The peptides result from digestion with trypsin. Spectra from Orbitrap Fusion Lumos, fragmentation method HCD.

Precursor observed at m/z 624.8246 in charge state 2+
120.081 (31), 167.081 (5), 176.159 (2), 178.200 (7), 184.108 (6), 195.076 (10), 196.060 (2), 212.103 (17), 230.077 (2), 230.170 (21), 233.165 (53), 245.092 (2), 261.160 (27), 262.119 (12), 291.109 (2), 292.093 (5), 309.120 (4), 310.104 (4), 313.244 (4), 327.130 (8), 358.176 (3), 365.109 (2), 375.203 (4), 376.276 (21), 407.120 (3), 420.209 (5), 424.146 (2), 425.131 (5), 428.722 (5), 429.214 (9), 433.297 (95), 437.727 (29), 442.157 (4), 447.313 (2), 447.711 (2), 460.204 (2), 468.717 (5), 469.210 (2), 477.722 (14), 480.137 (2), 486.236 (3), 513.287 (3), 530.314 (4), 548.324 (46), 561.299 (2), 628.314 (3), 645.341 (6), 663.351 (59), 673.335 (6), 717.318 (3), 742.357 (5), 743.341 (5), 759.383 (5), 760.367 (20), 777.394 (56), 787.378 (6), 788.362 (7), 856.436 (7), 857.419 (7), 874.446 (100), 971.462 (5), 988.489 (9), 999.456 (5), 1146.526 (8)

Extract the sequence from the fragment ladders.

The precursor at m/z 624.8246, charge 2+, has a neutral mass of 1247.635 Da.

With water plus a proton (19.018) as the starting point, the y ladder from the C-terminus reads:
y1 376.276: +357.258 = K(+229.16)
y2 433.297: +57.021 = G
y3 548.324: +115.027 = D
y4 663.351: +115.027 = D
y5 777.394: +114.043 = N
y6 874.446: +97.052 = P
y7 988.489: +114.043 = N
Gap from the last y ion to MH+: 260.15 = a mass that would fit F + L/I

Series: b; read from: N-terminus; start: a proton (1.007):
b2 261.160: +260.153 = a mass that would fit F + L/I
b3 375.203: +114.043 = N

Result: [gap 260.153]NPNDDGK(+229.16), incomplete where a mass is shown.

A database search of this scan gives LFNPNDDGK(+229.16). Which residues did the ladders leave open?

LF accounts for the 260.153 gap (calc. 260.152).
Whole peptide: calculated 1247.635 Da, measured 1247.635.

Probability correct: 0.99
Annotated peaks: [(120.08, "Imm-F"), (184.11, "internal-NP-28"), (212.10, "internal-NP"), (230.08, "internal-ND"), (230.17, "whole tag"), (233.17, "a(2)"), (261.16, "b(2)"), (262.12, "internal-FN"), (327.13, "internal-PND"), (358.18, "b(3)-17"), (375.20, "b(3)"), (376.28, "y(1)"), (428.72, "y(6)-18^2"), (429.21, "y(6)-17^2"), (433.30, "y(2)"), (437.73, "y(6)^2"), (442.16, "internal-PNDD"), (486.24, "y(7)-17^2"), (530.31, "y(3)-18"), (548.32, "y(3)"), (645.34, "y(4)-18"), (663.35, "y(4)"), (759.38, "y(5)-18"), (760.37, "y(5)-17"), (777.39, "y(5)"), (856.44, "y(6)-18"), (857.42, "y(6)-17"), (874.45, "y(6)"), (971.46, "y(7)-17"), (988.49, "y(7)")]